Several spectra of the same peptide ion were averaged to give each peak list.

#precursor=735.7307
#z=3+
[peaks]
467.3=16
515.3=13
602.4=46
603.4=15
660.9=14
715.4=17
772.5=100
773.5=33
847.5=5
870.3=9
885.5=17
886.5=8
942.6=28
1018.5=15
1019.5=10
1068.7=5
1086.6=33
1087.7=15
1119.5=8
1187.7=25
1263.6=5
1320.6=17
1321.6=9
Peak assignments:
515.3,y4
602.4,y5 +S
715.4,y6 +L
772.5,y7 +G
885.5,y8 +L
942.6,y9 +G
1086.6,y11 +GS
1187.7,y12 +T
870.3,y18++
467.3,b3 +FYR
1018.5,b9
1119.5,b10 +T
1263.6,b12 +GS
1320.6,b13 +G
660.9,b13++
1068.7,y11-H2O
603.4,y5 M+1
773.5,y7 M+1
886.5,y8 M+1
1019.5,b9 M+1
1087.7,y11 M+1
1321.6,b13 M+1
First choice: FYRPPGQTATGSGLGLSIVQR, probability 0.99
PTMs: none | Formula: C98H157N29O29 | Theoretical neutral mass: 2204.1702 Da

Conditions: Species: Escherichia coli. Fragmentation by HCD. Fragment m/z values are accurate only to about 0.5.